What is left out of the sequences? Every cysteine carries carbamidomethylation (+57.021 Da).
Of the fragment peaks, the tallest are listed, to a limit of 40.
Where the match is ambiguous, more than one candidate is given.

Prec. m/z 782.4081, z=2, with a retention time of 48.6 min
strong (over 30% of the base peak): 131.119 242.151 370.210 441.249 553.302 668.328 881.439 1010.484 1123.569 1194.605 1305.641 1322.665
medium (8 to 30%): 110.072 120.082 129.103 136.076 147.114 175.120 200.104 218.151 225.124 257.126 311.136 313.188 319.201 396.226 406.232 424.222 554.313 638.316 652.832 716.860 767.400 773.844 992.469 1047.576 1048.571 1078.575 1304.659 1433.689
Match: IQQAIENVDFSTAK 99%
Molecular formula: C68H110N18O24
Precursor error: +4.9 ppm
Share of listed intensity explained: 84%
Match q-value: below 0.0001
Source protein: Kinetochore-associated protein 1 (KNTC1, P50748)
Taxon: Homo sapiens
Order not shown by the fragments: I1-Q2
Fragment matches: [(120.082, "imm. F"), (129.103, "y1-H2O"), (147.114, "y1"), (200.104, "QA internal"), (218.151, "y2"), (225.124, "b2-NH3"), (242.151, "b2"), (257.126, "QQ internal"), (313.188, "QAI internal"), (319.201, "y3"), (370.210, "b3"), (406.232, "y4"), (424.222, "b4-NH3"), (441.249, "b4"), (553.302, "y5"), (652.832, "y12-H2O++"), (668.328, "y6"), (716.860, "y13-H2O++"), (767.400, "y7"), (881.439, "y8"), (992.469, "y9-H2O"), (1010.484, "y9"), (1123.569, "y10"), (1194.605, "y11"), (1304.659, "y12-H2O"), (1305.641, "y12-NH3"), (1322.665, "y12"), (1433.689, "y13-NH3")]

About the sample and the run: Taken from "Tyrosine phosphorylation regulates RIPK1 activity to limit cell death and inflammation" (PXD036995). In terms of species, the sample is from Homo sapiens. Sample details: strain: HEK293T; material: cells; genotype: overexpression of Flag-tagged human RIPK1; treatment: anti-Flag pull-down of Flag-RIPK1; extract: anti-Flag immunoprecipitate, in-gel tryptic digest. Protease: trypsin. Acquisition details: instrument Orbitrap Fusion, fragmentation HCD.